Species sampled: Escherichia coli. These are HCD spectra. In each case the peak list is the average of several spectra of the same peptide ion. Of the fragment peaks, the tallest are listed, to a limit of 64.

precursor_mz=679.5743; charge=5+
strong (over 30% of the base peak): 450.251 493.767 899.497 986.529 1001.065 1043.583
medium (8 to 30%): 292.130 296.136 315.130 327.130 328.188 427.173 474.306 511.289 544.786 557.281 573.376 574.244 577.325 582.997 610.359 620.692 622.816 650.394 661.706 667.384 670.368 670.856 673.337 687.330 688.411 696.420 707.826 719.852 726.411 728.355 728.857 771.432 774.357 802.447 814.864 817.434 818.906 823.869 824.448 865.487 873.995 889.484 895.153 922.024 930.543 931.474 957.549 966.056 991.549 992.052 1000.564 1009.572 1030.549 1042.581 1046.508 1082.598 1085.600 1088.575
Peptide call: QLVSHKAIMVNGRVVNIASYQVSPNDVVSIR, 90%
Modifications: none
Matched intensity: 50%
Backbone bonds with an ion: 11 of 30
Protein: Small ribosomal subunit protein uS4 (rpsD, P0A7V8)
Protein positions: 116-146
Peaks accounted for: 292.13 = int. YQ, 327.13 = int. PND, 450.25 = y8^2+, 474.31 = y4, 493.77 = y9^2+, 573.38 = y5, 583.00 = b16^3+, 620.69 = b17^3+, 688.41 = y6, 802.45 = y7, 824.45 = y15^2+, 865.49 = b16-NH3^2+, 874.00 = b16^2+, 899.50 = y8, 922.02 = b17-NH3^2+, 930.54 = b17^2+, 957.55 = b18-NH3^2+, 966.06 = b18^2+, 986.53 = y9, 991.55 = b9-NH3, 1000.56 = b19-H2O^2+, 1001.07 = b19-NH3^2+, 1009.57 = b19^2+, 1082.60 = b20-NH3^2+, 1085.60 = y10